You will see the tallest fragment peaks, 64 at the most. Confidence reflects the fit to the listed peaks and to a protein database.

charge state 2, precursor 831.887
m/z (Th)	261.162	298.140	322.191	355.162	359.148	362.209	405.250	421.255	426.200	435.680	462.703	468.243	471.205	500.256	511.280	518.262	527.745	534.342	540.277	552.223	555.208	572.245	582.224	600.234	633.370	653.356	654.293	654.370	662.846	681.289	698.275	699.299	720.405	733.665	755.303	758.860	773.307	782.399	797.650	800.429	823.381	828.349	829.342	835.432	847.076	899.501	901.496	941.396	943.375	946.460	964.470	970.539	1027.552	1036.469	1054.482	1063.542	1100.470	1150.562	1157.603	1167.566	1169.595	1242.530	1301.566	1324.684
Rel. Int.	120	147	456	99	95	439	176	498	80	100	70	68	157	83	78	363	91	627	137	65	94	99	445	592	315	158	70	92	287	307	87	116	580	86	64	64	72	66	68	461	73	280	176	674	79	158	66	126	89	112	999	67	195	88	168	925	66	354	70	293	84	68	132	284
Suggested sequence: FLTC(+47.98)SVEDGELVFR
Conf.: 90%
PTMs: trioxidation on C4 | Theoretical neutral mass: 1661.7607 Da | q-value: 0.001 | Taxon: Homo sapiens | Order taken from the database: F1-L2, G9-E10, F13-R14
Matched peaks: 964.470 y8, 1063.542 y9, 835.432 y7, 534.342 y4, 600.234 b5, 720.405 y6, 421.255 y3, 322.191 y2, 582.224 b5-18, 362.209 b3, 1150.562 y10, 681.289 b6-18, 828.349 b7, 1301.566 y11, 261.162 b2, 699.299 b6, 946.460 y8-18, 943.375 b8, 823.381 prec-17^2, 1242.530 b11

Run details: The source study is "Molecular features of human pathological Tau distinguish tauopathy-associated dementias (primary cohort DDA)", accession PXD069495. Species sampled: Homo sapiens. Recorded for this sample: material: cerebral cortex; clinical group: chronic traumatic encephalopathy; extract: sarkosyl-insoluble fraction. Proteins were proteolysed with trypsin. MS/MS acquired on timsTOF Pro.